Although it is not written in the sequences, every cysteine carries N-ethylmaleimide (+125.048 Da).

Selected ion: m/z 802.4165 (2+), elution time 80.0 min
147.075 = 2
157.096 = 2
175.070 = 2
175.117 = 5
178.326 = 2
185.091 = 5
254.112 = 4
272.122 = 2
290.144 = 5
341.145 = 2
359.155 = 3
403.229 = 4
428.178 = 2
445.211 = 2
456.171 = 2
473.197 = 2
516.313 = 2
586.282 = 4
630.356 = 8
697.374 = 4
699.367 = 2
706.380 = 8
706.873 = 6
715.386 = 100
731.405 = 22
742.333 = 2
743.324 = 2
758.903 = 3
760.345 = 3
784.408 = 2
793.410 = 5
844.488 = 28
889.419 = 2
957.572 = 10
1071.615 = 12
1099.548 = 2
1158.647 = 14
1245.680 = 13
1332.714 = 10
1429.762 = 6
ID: SSPSSSNLLTNLLDR (high)
Mods: none; Elemental formula: C66H114N20O26; Theoretical neutral mass: 1602.8213 Da; Matched intensity: 95%; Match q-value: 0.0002; Taxon: Rhodotorula toruloides; Observed mass: 1602.818 Da; Order not shown by the fragments: none
Fragment assignments: 147.075: a2 | 157.096: int(SP-CO) | 175.070: b2 | 175.117: y1 | 185.091: int(SP) | 254.112: b3-H2O | 272.122: b3 | 290.144: y2 | 341.145: b4-H2O | 359.155: b4 | 403.229: y3 | 428.178: b5-H2O | 473.197: int(PSSSN) | 516.313: y4 | 586.282: int(PSSSNL) | 630.356: y5 | 706.380: y13-H2O^2+ | 706.873: y13-NH3^2+ | 715.386: y13^2+ | 731.405: y6 | 742.333: b8-H2O | 743.324: b8-NH3 | 758.903: y14^2+ | 760.345: b8 | 793.410: precursor-H2O^2+ | 844.488: y7 | 957.572: y8 | 1071.615: y9 | 1158.647: y10 | 1245.680: y11 | 1332.714: y12 | 1429.762: y13

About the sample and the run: Species listed for the study: Yarrowia lipolytica and Rhodotorula toruloides. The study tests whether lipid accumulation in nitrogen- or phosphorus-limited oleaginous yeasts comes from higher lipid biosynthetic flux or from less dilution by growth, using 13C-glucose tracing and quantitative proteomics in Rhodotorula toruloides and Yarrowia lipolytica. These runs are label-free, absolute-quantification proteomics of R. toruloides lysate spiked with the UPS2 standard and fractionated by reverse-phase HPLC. Conditions of this sample: strain: IFO0880; material: cells; method: label-free data-dependent acquisition, Orbitrap Fusion Lumos. Digestion: trypsin. Fragmentation was carried out by HCD.